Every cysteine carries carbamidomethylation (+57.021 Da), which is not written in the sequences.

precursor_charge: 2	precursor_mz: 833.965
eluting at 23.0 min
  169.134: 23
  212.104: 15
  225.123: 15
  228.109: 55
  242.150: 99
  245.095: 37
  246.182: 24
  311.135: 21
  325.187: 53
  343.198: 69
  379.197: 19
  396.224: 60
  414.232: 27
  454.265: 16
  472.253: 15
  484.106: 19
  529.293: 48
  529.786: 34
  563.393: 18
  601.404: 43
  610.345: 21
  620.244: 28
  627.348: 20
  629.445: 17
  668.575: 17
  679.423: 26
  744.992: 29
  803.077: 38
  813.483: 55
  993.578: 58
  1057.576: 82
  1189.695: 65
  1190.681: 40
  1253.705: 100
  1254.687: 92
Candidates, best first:
1) LQTAPVPM(+15.99)PDLKNVK (0.98)
Mods: oxidation on M8 | Chemical formula: C74H127N19O22S | Backbone bonds with an ion: 7 of 14 | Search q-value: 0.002 | From protein: Microtubule-associated protein tau (MAPT, P10636) | Species: Homo sapiens | Observed mass: 1665.915 Da | Residues the ladder does not order: L1-Q2, P5-V6, P7-M8, P9-D10, L11-N13, V14-K15
Identified fragments: 225.123 (b2-NH3), 242.150 (b2), 245.095 (internal PM(+15.99)), 246.182 (y2), 325.187 (b3-H2O), 343.198 (b3), 396.224 (b4-H2O), 414.232 (b4), 454.265 (internal PDLK), 472.253 (y8-NH3^2+), 529.293 (y9^2+), 601.404 (y5), 610.345 (b6), 627.348 (y11^2+), 813.483 (y7), 993.578 (y9-CH4SO), 1057.576 (y9), 1189.695 (y11-CH4SO), 1253.705 (y11)

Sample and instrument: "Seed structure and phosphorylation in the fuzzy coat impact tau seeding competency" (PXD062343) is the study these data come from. Taxonomy: Homo sapiens. The study asks how tau filament core structure and phosphorylation of the disordered fuzzy coat affect tau seeding in primary neurons and mice. For the proteomics part, tau was phosphorylated in vitro with single kinases (CK1 delta, GSK3 beta, SAPK4) or a combination of all three. Excised gel bands were analysed by LC-MS/MS to map phosphorylation sites against untreated tau, with one run per treatment. Recorded for this sample: treatment: CK1 delta kinase. Digestion enzyme: trypsin. Fragment spectra were generated by HCD and measured on Orbitrap Exploris 480.